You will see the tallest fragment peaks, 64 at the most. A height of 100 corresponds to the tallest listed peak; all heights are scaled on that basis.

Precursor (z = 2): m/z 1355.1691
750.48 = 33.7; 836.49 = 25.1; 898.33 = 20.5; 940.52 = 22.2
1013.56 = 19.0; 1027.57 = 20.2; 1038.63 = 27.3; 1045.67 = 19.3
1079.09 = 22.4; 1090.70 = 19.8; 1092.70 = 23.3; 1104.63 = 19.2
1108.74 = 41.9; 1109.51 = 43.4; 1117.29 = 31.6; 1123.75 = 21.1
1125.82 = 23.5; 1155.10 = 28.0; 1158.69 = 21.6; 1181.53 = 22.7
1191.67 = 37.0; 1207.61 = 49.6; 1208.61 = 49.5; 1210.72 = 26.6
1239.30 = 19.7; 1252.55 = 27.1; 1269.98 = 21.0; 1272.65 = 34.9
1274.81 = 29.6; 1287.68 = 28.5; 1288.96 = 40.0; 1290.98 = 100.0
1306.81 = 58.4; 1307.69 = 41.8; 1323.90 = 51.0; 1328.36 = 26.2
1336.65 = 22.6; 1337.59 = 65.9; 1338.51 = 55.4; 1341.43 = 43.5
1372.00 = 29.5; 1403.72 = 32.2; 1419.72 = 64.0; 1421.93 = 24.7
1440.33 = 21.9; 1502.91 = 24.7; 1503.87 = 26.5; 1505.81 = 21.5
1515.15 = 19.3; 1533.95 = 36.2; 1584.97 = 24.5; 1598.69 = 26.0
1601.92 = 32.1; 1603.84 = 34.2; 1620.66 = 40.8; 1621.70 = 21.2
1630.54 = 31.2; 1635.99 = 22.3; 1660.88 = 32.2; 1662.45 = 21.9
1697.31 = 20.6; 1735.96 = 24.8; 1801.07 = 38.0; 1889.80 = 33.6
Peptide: NMITGAAQM(ox)DGAILVVAATDGVM(ox)AQTK
Estimated confidence: uncertain
Could also be: NM(ox)ITGAAQMDGAILVVAATDGVM(ox)AQTK [uncertain]
The fragments leave the site open.
Measured neutral mass: 2708.324 Da
Matched peaks (top candidate): [(750.48, "y7"), (1108.74, "y11"), (1125.82, "y23++"), (1207.61, "y12"), (1272.65, "b13-H2O"), (1306.81, "y13"), (1307.69, "y13 isotope"), (1403.72, "b14"), (1419.72, "y14"), (1502.91, "b15"), (1503.87, "b15 isotope"), (1584.97, "b16-NH3"), (1601.92, "b16"), (1603.84, "y16"), (1660.88, "y17")]

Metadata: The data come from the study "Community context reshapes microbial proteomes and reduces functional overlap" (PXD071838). The digest was prepared with trypsin. Precursor fragmentation: CID. Fragment m/z values are accurate only to about 0.5.